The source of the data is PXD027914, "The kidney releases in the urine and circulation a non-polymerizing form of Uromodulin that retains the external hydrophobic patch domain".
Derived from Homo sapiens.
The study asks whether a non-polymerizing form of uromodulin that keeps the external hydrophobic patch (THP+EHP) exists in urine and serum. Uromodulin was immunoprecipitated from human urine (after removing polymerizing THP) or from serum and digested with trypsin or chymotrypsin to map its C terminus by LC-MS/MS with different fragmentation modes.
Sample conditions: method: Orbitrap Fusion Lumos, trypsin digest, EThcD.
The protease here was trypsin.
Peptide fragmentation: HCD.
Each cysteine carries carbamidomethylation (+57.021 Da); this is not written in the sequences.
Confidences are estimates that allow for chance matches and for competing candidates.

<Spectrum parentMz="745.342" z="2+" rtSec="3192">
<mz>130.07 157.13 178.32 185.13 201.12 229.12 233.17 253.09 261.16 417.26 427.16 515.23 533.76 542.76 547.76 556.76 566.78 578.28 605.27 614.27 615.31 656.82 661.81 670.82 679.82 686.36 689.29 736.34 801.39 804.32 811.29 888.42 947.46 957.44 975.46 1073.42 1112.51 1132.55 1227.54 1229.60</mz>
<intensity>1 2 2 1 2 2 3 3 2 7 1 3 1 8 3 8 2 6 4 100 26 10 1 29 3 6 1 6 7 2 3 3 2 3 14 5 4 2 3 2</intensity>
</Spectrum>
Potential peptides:
  FLRPGDDSSHDLM: near certain
Modifications: none; Calculated monoisotopic mass: 1488.6667 Da; Intensity explained: 76%; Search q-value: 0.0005; Species: Homo sapiens; Specificity: one end was not made by the enzyme; Order taken from the database: F1-L2, P4-D6
What each peak is:
515.23 → y4
689.29 → y6
804.32 → y7
1073.42 → y10
261.16 → b2
417.26 → b3
686.36 → b6
801.39 → b7
888.42 → b8
975.46 → b9
1112.51 → b10
556.76 → b10 2+
1227.54 → b11
614.27 → b11 2+
670.82 → b12 2+
957.44 → b9-H2O
547.76 → b10-H2O 2+
605.27 → b11-H2O 2+
661.81 → b12-H2O 2+
233.17 → a2
947.46 → a9
736.34 → p-H2O 2+
201.12 → int(DL-CO)
229.12 → int(DL)
253.09 → int(HD)
427.16 → int(DSSH)